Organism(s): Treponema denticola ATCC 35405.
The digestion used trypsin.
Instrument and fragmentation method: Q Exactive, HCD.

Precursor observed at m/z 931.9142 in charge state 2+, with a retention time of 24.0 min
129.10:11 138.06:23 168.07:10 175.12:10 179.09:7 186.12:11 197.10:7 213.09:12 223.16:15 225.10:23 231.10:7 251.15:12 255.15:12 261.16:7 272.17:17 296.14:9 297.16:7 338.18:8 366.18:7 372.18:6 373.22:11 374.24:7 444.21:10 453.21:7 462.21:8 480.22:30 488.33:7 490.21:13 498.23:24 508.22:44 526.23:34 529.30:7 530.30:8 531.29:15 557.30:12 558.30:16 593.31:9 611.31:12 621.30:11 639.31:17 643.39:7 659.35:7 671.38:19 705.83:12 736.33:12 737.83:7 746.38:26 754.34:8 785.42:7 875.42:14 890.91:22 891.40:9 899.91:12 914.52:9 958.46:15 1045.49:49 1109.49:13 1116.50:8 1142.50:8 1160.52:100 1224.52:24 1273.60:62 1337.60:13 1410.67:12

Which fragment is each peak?
y1 +R (175.12) | y2 +P (272.17) | y3 +T (373.22) | y5 +GT (531.29) | y6 +Q (659.35) | y7 +S (746.38) | y8 +E (875.42) | y10 +SM(ox) (1109.49) | y11 +D (1224.52) | y12 +I (1337.60) | y13++ +H (737.83) | b2 +ET (231.10) | b5 +ASH (526.23) | b6 +I (639.31) | b7 +D (754.34) | y2-NH3 (255.15) | y9-CH4SO (958.46) | y10-CH4SO (1045.49) | y11-CH4SO (1160.52) | y12-CH4SO (1273.60) | y13-CH4SO (1410.67) | y13-CH4SO++ (705.83) | b2-H2O (213.09) | b5-H2O (508.22) | b6-H2O (621.30) | b7-H2O (736.33) | a5 (498.23) | a6 (611.31) | p-CH4SO++ (899.91) | internal-ASH (296.14) | internal-SHI (338.18) | internal-HID (366.18) | internal-SHID (453.21)

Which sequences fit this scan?
#1 ETASHIDSM(ox)ESQGTTPR: almost certain, 99%

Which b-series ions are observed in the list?
b2, b5, b6 and b7.

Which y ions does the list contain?
y1, y2, y3, y5, y6, y7, y8, y10, y11, y12 and y13.

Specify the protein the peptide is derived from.
Coenzyme F420:L-glutamate ligase-like domain-containing protein (TDE_0120, Q73RG8), residues 348 to 364.

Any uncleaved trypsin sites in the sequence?
No missed cleavages.